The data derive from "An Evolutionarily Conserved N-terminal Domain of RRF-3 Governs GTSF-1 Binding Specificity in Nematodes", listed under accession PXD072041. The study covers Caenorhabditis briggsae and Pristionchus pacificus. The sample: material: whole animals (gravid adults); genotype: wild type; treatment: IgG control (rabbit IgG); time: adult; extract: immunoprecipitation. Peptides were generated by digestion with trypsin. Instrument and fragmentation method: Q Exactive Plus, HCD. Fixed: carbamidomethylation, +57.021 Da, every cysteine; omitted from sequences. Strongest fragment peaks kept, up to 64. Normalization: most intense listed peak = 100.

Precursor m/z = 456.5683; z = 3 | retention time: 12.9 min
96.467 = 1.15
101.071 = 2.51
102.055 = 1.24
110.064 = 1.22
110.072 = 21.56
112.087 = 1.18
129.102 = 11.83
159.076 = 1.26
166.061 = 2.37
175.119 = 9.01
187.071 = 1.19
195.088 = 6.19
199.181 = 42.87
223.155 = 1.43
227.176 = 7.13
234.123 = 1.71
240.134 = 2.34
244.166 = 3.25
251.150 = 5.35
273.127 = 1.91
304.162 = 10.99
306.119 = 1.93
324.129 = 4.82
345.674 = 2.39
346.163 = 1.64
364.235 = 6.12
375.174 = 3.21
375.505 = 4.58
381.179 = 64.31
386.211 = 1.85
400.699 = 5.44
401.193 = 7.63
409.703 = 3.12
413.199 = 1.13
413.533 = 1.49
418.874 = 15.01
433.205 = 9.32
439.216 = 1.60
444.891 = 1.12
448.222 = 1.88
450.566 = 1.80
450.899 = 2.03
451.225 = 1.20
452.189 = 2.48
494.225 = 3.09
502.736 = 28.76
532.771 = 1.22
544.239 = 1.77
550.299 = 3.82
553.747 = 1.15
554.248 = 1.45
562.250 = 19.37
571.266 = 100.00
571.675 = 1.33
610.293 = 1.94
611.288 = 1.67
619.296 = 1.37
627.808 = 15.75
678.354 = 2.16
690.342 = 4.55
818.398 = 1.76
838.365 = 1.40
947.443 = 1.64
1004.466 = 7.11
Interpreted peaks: 101.071 imm Q; 102.055 imm E; 110.072 imm H; 112.087 imm R-NH3; 159.076 internal-GE-CO; 175.119 y1; 187.071 internal-GE; 195.088 internal-HG; 199.181 a2; 223.155 internal-IH-CO; 227.176 b2; 251.150 internal-IH; 304.162 y2; 306.119 internal-HGE-H2O; 324.129 internal-HGE; 345.674 y5(2+); 364.235 b3; 381.179 y9(3+); 400.699 y6-H2O(2+); 401.193 y6-NH3(2+); 409.703 y6(2+); 418.874 y10(3+); 433.205 y3; 450.566 precursor-H2O(3+); 450.899 precursor-H2O(3+) M+1; 452.189 internal-HGEQ; 494.225 y8-NH3(2+); 502.736 y8(2+); 532.771 b9(2+); 544.239 y4-H2O; 550.299 b5; 562.250 y4; 571.266 y9(2+); 619.296 y10-NH3(2+); 627.808 y10(2+); 678.354 b6; 690.342 y5; 818.398 y6; 947.443 y7; 1004.466 y8
Peptide matches:
1. IIHGEQKEEER: 99%
Precursor mass error: -0.7 ppm
Bonds covered: 10 of 10
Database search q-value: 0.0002
From protein: Uncharacterized protein (WBGene00276830, A0A2A6D093)
Species: Pristionchus pacificus